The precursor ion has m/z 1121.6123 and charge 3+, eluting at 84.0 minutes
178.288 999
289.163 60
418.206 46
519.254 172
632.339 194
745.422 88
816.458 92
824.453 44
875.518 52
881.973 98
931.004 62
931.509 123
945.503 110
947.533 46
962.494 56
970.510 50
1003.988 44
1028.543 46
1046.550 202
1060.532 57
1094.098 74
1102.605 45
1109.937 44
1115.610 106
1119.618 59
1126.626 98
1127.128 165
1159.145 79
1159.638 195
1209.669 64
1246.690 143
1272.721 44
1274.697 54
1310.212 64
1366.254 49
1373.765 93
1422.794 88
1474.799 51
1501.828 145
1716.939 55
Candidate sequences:
1) VGTLPSHLAALMQTNIN(deam)VQTLLTEAILTENR | 40%
2) VGTLPSHLAALMQTNINVQTLLTEAILTENR with an M+1 precursor | 35%
3) VGTLPSHLAALMQTN(deam)INVQTLLTEAILTENR | 15%
4) VGTLPSHLAALMQ(deam)TNINVQTLLTEAILTENR | 5%
Neutral mass: 3361.815 Da
Matched peaks under the best match: 289.163: y2, 418.206: y3, 519.254: y4, 632.339: y5, 745.422: y6, 816.458: y7, 945.503: y8, 1046.550: y9, 1159.638: y10, 1272.721: y11, 1373.765: y12, 1501.828: y13, 947.533: b10, 824.453: b16 2+, 881.973: b17 2+, 931.509: b18 2+, 1102.605: b21 2+, 1159.145: b22 2+, 1209.669: b23 2+, 1366.254: b26 2+, 1422.794: b27 2+, 1028.543: y9-H2O, 1115.610: parent-H2O 3+

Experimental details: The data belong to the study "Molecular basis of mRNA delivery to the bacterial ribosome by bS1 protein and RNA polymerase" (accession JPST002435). The sample is from Escherichia coli. Experimental condition: fraction: peptide SEC fraction 6. The proteins were cleaved with trypsin. For these measurements the instrument was Orbitrap Fusion Lumos and fragmentation was done by HCD.